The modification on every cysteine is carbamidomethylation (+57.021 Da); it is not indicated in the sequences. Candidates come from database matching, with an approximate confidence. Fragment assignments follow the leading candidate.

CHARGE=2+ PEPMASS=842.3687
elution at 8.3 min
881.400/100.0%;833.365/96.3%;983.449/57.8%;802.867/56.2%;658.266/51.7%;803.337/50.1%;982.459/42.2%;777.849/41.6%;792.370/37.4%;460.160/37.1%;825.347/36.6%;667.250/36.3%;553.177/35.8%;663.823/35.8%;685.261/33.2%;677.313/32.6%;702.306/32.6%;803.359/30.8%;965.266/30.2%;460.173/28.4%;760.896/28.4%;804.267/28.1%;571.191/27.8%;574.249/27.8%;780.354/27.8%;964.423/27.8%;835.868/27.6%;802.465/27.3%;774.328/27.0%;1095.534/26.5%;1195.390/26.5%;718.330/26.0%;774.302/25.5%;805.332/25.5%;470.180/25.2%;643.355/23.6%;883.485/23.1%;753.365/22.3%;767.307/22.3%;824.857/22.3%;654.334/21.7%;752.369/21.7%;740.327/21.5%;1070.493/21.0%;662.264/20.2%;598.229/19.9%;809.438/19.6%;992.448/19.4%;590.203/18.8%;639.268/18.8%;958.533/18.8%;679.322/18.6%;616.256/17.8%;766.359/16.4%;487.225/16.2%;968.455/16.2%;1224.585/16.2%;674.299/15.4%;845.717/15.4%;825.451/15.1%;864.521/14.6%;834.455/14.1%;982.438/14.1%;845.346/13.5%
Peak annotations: y6 752.369, y7 +E 881.400, y8 +T 982.459, y9 +L 1095.534, y10 +E 1224.585, y11++ +E 677.313, y13++ +SN 777.849, b4 460.173, b6 +EL 702.306, b7 +T 803.337, y8-H2O 964.423, b5-H2O 571.191, b6-NH3 685.261, a6 674.299, prec-H2O++ 833.365
Proposed sequence: ESNEELTESCETKK (0.99)
Modified residues: only the fixed ones
Formula: C66H110N18O31S
Theoretical neutral mass: 1682.7305 Da
Precursor error: -4.5 ppm
Matched intensity: 32%
Bond coverage: 7 of 13
Protein: Kininogen-1 (KNG1, P01042)
Neutral mass: 1682.723 Da
Residues whose order the peaks leave open: S2-N3, S9-K14

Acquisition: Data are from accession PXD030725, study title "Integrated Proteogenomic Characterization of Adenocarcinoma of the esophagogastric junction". Sample source (organism): Homo sapiens. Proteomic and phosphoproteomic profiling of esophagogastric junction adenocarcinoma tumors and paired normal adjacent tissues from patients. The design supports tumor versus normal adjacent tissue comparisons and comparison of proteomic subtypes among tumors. Sample conditions: material: esophagogastric junction tissue. Peptides were generated by digestion with trypsin. Measured on autoflex.